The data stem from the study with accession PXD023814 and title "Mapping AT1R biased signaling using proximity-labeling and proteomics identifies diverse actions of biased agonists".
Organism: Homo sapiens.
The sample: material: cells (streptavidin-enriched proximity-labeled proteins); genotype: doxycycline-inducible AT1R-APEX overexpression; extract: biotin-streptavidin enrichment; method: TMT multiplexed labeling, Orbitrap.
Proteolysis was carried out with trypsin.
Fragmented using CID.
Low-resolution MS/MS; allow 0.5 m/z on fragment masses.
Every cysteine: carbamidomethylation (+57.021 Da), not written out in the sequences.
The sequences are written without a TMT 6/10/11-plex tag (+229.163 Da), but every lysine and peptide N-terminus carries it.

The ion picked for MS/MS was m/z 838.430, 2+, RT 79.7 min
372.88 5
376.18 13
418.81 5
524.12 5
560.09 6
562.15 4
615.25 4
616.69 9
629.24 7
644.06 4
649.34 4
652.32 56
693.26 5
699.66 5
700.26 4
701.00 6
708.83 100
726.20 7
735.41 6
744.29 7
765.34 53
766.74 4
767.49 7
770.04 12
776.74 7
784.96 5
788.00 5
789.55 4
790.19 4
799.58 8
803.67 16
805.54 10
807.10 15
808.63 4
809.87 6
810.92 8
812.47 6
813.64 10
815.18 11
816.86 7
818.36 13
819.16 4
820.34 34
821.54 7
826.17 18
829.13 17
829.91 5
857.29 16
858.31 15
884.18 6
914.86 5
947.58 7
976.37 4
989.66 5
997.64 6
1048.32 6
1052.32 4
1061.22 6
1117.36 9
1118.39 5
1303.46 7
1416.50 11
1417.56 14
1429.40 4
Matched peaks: 815.18 is y8; 829.13 is prec-H2O^2; 1117.36 is b9; 1118.39 is b9 isotope; 1303.46 is b11; 1416.50 is b12
Putative peptide: GIEACTNAADALLQ
P(correct): 65%
Also possible: nothing close
Precursor neutral mass: 1674.845 Da